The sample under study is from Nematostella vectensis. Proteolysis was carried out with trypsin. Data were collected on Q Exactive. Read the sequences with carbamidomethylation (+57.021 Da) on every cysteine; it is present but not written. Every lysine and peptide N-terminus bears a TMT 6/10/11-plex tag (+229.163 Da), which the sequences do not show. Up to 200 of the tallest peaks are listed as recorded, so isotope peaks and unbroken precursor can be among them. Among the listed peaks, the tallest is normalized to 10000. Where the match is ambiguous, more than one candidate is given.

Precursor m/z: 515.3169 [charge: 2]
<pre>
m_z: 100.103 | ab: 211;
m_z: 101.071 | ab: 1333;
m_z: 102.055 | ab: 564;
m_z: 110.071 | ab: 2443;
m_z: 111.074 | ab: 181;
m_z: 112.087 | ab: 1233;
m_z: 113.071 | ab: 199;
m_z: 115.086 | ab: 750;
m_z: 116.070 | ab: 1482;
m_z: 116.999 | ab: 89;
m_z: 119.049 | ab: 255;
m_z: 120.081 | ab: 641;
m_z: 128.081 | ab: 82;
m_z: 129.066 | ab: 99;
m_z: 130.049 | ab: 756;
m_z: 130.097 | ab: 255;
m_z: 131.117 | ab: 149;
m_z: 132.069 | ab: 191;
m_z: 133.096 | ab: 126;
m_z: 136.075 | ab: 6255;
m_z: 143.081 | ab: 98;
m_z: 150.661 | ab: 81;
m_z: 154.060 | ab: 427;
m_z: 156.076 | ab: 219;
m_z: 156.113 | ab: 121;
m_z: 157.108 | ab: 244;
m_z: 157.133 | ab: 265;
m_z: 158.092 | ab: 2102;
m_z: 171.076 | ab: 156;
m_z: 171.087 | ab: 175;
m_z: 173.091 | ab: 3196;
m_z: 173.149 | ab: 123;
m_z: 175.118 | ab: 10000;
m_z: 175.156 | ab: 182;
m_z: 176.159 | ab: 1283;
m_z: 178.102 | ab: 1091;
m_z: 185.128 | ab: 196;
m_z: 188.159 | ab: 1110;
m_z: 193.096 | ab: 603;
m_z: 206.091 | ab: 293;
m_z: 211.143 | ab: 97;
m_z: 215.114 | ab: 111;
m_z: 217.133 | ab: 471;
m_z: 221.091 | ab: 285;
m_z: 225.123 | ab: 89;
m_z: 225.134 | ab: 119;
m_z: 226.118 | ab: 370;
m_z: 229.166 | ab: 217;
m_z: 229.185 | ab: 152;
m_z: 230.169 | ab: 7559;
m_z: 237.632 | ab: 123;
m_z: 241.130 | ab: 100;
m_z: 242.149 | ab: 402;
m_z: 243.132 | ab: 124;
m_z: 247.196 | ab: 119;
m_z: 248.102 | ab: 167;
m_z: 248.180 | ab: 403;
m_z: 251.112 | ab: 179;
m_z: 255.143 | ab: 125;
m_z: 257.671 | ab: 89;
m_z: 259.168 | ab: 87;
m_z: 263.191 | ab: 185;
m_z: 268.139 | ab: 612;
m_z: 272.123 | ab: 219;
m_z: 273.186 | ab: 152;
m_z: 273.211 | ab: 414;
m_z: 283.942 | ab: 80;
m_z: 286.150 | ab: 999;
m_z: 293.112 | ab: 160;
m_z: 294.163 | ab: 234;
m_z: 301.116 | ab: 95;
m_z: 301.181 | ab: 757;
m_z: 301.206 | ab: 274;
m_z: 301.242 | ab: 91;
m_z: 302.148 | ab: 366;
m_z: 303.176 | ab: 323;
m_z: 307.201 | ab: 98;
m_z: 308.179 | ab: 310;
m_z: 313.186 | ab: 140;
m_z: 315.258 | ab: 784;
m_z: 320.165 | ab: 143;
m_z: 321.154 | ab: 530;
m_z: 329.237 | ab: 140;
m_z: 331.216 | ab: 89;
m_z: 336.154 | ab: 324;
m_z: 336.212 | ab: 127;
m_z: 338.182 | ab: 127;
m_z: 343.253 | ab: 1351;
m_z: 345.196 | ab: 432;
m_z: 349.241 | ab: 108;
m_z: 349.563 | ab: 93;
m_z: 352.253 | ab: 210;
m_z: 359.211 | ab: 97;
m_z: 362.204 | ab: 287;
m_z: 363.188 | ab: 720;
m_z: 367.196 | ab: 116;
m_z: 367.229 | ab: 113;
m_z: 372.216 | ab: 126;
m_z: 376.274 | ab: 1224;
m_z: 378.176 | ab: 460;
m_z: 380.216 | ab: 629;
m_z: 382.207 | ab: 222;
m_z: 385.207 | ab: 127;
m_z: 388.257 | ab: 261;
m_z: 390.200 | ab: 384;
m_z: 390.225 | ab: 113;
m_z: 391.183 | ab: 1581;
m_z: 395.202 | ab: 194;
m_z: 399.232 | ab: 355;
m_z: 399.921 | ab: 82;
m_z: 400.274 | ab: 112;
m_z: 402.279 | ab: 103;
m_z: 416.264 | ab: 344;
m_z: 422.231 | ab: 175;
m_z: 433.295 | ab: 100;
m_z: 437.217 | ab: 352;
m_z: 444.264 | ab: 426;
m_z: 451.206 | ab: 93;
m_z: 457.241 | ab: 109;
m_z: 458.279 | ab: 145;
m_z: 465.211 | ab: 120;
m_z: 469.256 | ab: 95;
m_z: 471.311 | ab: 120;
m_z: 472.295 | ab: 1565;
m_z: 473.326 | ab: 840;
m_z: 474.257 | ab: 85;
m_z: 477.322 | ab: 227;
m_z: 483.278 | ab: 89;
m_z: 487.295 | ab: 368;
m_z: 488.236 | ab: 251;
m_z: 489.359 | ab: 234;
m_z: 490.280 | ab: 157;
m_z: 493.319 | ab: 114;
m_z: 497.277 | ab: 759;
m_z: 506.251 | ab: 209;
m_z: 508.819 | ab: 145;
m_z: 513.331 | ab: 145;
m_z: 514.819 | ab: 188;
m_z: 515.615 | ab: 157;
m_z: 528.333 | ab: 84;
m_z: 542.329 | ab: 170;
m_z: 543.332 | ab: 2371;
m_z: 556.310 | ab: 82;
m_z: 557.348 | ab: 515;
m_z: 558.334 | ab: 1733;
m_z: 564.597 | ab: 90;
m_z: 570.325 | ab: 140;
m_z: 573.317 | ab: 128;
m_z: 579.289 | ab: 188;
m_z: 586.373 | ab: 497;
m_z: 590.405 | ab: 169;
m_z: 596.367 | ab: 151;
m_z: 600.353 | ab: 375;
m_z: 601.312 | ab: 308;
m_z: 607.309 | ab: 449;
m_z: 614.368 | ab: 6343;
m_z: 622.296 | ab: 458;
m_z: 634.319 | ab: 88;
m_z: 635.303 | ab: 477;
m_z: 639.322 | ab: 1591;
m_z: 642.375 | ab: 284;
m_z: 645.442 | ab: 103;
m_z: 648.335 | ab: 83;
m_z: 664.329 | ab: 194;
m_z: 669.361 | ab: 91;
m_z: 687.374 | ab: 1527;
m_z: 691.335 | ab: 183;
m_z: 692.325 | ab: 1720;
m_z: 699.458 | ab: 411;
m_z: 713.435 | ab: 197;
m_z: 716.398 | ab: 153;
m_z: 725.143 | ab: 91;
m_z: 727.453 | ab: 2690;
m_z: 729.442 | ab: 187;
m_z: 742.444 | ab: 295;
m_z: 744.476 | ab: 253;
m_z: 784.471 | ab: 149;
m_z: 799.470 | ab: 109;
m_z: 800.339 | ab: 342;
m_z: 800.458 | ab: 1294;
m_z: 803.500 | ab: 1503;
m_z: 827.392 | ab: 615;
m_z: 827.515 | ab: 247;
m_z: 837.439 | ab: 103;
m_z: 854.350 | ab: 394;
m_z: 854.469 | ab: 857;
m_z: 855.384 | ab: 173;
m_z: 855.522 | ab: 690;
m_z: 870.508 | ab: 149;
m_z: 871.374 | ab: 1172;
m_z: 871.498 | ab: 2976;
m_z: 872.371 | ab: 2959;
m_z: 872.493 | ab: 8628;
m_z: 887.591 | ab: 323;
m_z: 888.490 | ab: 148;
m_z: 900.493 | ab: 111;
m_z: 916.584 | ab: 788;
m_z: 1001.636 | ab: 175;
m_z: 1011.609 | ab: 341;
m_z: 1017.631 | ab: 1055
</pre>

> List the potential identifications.
LEAALQR
Confidence in the match: confident
Could also be: -

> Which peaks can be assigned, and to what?
y1	175.12
y2	303.18
y3	416.26
y4	487.30
y5	558.33
y6	687.37
b1	343.25
b2	472.30
b3	543.33
b4	614.37
b5	727.45
y1-H2O	157.11
y1-NH3	158.09
y2-NH3	286.15
y3-NH3	399.23
y6-H2O	669.36
a1	315.26
a4	586.37
a5	699.46
internal EAA	272.12
internal ALQ	313.19
internal EAAL	385.21
Imm-Q	101.07
Imm-E	102.06
Imm-R-NH3	112.09
whole tag	230.17

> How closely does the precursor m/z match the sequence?
The error is +1.1 ppm relative to the theoretical m/z of 515.3163.